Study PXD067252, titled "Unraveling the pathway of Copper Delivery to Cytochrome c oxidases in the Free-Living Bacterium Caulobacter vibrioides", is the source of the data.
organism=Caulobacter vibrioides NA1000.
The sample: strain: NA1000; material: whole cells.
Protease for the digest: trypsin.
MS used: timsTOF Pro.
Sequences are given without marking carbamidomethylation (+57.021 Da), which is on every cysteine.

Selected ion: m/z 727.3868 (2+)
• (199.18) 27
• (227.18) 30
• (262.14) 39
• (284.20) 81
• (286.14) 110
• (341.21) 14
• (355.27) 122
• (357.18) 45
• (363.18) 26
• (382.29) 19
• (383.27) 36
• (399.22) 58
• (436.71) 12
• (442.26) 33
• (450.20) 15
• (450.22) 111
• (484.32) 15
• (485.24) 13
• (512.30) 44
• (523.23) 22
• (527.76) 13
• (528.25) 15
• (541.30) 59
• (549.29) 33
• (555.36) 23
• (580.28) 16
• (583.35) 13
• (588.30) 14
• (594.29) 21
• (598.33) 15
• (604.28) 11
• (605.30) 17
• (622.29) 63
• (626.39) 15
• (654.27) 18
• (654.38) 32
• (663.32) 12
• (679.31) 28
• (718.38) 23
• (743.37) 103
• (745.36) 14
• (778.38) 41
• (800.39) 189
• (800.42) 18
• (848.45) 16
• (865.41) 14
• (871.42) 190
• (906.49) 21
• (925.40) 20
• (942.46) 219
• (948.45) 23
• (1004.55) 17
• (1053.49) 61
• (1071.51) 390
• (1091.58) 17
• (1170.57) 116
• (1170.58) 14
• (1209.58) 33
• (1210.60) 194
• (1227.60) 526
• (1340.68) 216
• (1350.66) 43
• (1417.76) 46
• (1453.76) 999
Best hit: LIGVEAAGHGVSTDK [near certain, 99%]
Mods: none; Chemical formula: C62H104N18O22; Monoisotopic mass: 1452.7573 Da; Precursor mass error: +1.2 ppm; Backbone bonds with an ion: 13 of 14; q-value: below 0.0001; Protein: Tryptophan synthase beta chain (trpB, P12290); Residues: 264-278; Organism: Caulobacter vibrioides; Measured neutral mass: 1452.759 Da
Fragment ions: 199.18 a(2), 227.18 b(2), 262.14 y(2), 284.20 b(3), 286.14 internal GVE, 355.27 a(4), 357.18 internal GVEA, 363.18 y(3), 383.27 b(4), 399.22 internal IGVE, 450.22 y(4), 512.30 b(5), 549.29 y(5), 583.35 b(6), 588.30 y(6)-18, 605.30 y(13)-18^2, 626.39 a(7), 654.38 b(7), 718.38 parent-18^2, 743.37 y(7), 800.39 y(8), 848.45 b(9), 871.42 y(9), 942.46 y(10), 1004.55 b(11), 1053.49 y(11)-18, 1071.51 y(11), 1091.58 b(12), 1170.57 y(12), 1209.58 y(13)-18, 1227.60 y(13), 1340.68 y(14), 1453.76 parent